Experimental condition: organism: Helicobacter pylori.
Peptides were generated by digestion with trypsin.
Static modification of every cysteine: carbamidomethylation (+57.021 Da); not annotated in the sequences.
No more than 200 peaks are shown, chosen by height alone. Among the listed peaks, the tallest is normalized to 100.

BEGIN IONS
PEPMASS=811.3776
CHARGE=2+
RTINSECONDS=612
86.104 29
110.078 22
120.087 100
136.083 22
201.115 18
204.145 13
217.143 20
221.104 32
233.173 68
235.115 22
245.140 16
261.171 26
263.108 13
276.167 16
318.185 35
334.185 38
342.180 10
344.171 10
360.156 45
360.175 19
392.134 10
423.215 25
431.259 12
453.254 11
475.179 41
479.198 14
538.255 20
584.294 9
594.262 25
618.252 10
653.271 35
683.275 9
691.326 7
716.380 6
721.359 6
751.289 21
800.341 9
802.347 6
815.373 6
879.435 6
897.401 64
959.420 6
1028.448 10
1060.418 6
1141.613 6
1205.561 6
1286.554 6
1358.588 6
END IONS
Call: FLGYLMPFDDFEK
Probability: 0.99
Could also be: nothing close
Elemental formula: C79H108N14O21S
Theoretical neutral mass: 1620.7534 Da
Bonds covered: 6 of 12
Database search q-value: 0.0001
Order not fixed by the main ion series: F1-G3, Y4-L5, D10-K13
Peak annotations:
318.19: b3
538.26: y4
653.27: y5
800.34: y6
897.40: y7
1028.45: y8
1286.55: y10-H2O